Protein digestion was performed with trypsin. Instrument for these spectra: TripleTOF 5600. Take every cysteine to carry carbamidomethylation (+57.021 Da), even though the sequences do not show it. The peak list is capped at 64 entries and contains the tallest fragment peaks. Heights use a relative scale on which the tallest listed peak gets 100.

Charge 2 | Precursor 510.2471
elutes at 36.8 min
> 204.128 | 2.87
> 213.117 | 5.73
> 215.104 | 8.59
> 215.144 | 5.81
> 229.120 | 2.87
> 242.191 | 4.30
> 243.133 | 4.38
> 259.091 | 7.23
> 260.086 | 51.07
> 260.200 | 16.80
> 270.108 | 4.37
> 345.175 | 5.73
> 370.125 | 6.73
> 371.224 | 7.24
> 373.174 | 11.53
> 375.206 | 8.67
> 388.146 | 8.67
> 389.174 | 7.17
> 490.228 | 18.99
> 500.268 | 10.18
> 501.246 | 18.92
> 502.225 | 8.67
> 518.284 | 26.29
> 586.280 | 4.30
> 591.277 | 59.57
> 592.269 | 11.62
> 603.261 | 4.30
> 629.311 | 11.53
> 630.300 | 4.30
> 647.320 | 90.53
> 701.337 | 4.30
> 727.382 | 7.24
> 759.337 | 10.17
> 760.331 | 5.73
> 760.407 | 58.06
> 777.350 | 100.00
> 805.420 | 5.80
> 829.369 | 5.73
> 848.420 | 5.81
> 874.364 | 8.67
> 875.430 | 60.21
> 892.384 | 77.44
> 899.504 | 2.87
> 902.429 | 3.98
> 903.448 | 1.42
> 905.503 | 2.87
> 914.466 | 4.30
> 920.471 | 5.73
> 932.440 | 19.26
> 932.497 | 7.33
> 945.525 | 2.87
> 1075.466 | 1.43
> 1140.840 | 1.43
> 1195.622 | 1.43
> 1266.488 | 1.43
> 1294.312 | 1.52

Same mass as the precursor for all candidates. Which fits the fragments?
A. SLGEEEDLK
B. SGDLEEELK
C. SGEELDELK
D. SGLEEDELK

B = SGDLEEELK.

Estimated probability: 0.99
Peak annotations:
| m/z | ion |
|---|---|
| 647.32 | y5 |
| 875.43 | y7 |
| 760.41 | y6 |
| 260.09 | b3 |
| 518.28 | y4 |
| 932.44 | y8 |
| 501.25 | p-H2O²⁺ |
| 260.20 | y2 |
| 373.17 | b4 |
| 629.31 | y5-H2O |
| 500.27 | y4-H2O |
| 371.22 | y3-H2O |
| 259.09 | int EE |
| 345.18 | a4 |
| 243.13 | int LE |
| 630.30 | y5-NH3 |